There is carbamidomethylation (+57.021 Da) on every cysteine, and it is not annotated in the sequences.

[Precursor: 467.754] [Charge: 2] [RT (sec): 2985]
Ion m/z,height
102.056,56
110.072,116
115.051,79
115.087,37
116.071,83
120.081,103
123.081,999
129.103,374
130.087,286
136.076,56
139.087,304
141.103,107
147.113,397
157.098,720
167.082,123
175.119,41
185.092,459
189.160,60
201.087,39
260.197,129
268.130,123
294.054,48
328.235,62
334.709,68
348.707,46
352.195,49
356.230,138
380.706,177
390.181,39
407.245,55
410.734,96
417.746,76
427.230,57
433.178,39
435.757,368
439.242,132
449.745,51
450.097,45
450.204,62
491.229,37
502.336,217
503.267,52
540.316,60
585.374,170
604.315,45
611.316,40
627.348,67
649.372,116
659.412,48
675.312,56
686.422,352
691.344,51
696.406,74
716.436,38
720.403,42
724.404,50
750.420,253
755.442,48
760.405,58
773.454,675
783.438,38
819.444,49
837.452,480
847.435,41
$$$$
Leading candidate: PSTM[Oxidation]K[GG]IK - 0.75 / PSTM[Oxidation]K[GG]LK - 0.25
The sequence fits with Ile and with Leu.
Assignments for the first candidate:
129.103: y1-H2O+
130.087: y1-NH3+
147.113: y1+
157.098: a2+
167.082: b2-H2O+
185.092: b2+
260.197: y2+
268.130: b3-H2O+
433.178: b4+
435.757: parent-CH4SO++
491.229: int(TM[Oxidation]K[GG])
502.336: y3+
503.267: int(M[Oxidation]K[GG]I)
585.374: y4-CH4SO+
604.315: int(TM[Oxidation]K[GG]I)
611.316: b5-CH4SO+
649.372: y4+
675.312: b5+
686.422: y5-CH4SO+
724.404: b6-CH4SO+
750.420: y5+
773.454: y6-CH4SO+
819.444: y6-H2O+
837.452: y6+

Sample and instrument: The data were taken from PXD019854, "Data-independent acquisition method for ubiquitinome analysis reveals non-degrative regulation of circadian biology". The biological source of the sample is Homo sapiens. Experimental condition: strain: U2OS; material: cells; treatment: MG132 (proteasome inhibitor); dose: 10 µM; time: 4 h; medium: DMEM with 10% fetal bovine serum; extract: diGly (K-ε-GG) antibody enrichment; fraction: pool P1. The enzyme used for digestion was trypsin. The instrument in this experiment was Q Exactive; ions were fragmented by HCD.